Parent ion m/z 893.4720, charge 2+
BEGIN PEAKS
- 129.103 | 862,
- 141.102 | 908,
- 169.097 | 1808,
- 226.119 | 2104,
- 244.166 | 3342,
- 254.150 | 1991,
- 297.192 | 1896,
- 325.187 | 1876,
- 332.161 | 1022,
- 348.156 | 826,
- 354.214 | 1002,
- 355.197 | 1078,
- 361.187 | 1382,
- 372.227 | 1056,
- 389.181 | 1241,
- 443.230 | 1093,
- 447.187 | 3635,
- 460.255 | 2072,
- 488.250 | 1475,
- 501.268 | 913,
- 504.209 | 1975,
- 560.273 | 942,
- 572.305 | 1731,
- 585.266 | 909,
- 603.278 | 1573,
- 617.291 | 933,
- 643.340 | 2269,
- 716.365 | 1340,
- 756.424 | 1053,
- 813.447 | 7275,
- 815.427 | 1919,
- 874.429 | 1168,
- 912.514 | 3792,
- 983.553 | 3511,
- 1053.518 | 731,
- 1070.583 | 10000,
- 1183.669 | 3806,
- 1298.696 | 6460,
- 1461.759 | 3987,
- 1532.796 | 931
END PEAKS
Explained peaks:
244.166: y2
372.227: y3
501.268: y4
572.305: y5
643.340: y6
756.424: y7
813.447: y8
912.514: y9
983.553: y10
1070.583: y11
1183.669: y12
1298.696: y13
1461.759: y14
1532.796: y15
815.427: y16^2
254.150: b3
325.187: b4
488.250: b5
603.278: b6
716.365: b7
874.429: b9
354.214: y3-18
355.197: y3-17
585.266: b6-18
129.103: a2
297.192: a4
460.255: a5
141.102: PA-28 internal
169.097: PA internal
226.119: QP internal
332.161: PAY internal
389.181: GPAY internal
447.187: PAYD internal
560.273: PAYDI internal
Proposed peptides: {"VGPAYDISAVGLAAEQPK": "almost certain"}
Molecular formula: C80H128N20O26
Bonds covered: 15 of 17
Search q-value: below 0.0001
From protein: Cytochrome c domain-containing protein (F7D13_10705, A0ABX6EJY8)
Location: 527-544
Measured neutral mass: 1784.929 Da
Residues the ladder does not order: V1-G2, P17-K18

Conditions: The sample comes from Methylocystis hydrogenophila. Cell pellets lysed by sonication in 2% sodium deoxycholate with TCEP at 95 °C, alkylated with iodoacetamide, digested with LysC and trypsin, SDC removed with TFA, C18 desalted; label-free LC-MS/MS on Q Exactive. Sample conditions: strain: SC2; material: cells. The sample was digested using trypsin. The measurements were made on Q Exactive.